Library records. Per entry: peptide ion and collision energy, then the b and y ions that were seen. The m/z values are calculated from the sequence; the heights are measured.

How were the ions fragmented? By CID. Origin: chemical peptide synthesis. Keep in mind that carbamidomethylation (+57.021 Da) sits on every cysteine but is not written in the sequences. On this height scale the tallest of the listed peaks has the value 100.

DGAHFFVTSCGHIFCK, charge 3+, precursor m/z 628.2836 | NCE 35
[590.248,100] [b11^2+]
[751.850,47] [y12^2+]
[678.315,32] [y11^2+]
[454.212,22] [y3]
[658.777,21] [b12^2+]
[868.869,19] [b15^2+]
[820.379,18] [y13^2+]
[555.247,16] [y9^2+]
[715.320,14] [b13^2+]
[381.152,13] [b4]
[567.296,13] [y4]
[604.781,13] [y10^2+]
[761.376,13] [y6]
[774.357,12] [b7]
[504.723,11] [y8^2+]
[788.854,11] [b14^2+]
[352.681,9] [y5^2+]
[921.407,9] [y7]
[528.220,8] [b5]
[675.289,7] [b6]
[704.355,7] [y5]
[1008.439,7] [y8]
[307.143,5] [y2]
[875.405,5] [b8]
[1109.487,5] [y9]
[461.207,4] [y7^2+]
[884.408,4] [y15^2+]
[481.722,3] [b9^2+]
[855.898,3] [y14^2+]
[227.610,2] [y3^2+]
[244.093,2] [b3]
[438.206,2] [b8^2+]
[1179.489,2] [b11]
[1208.555,2] [y10]
[284.152,1] [y4^2+]
[387.682,1] [b7^2+]

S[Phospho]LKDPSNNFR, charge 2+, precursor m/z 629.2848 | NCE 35
[734.358,100] [y6]
[849.385,69] [y7]
[311.136,48] [b5^2+]
[545.786,37] [y9^2+]
[489.244,35] [y8^2+]
[524.212,24] [b4]
[621.264,9] [b5]
[409.185,4] [b3]
[322.187,3] [y2]
[367.683,2] [y6^2+]
[425.196,2] [y7^2+]
[436.230,2] [y3]
[637.305,2] [y5]

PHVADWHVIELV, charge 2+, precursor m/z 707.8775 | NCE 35
[649.338,100] [b11^2+]
[592.796,81] [b10^2+]
[520.251,13] [b5]
[1055.542,13] [b9]
[942.458,12] [b8]
[895.504,11] [y7]
[528.275,9] [b9^2+]
[235.119,7] [b2]
[471.733,7] [b8^2+]
[1180.636,7] [y10]
[659.351,6] [y11^2+]
[1081.568,6] [y9]
[843.390,5] [b7]
[422.198,4] [b7^2+]
[572.365,4] [y5]
[590.822,4] [y10^2+]
[1184.585,4] [b10]
[334.187,2] [b3]
[360.213,2] [y3]
[473.297,2] [y4]
[1010.531,2] [y8]
[231.170,1] [y2]
[405.224,1] [b4]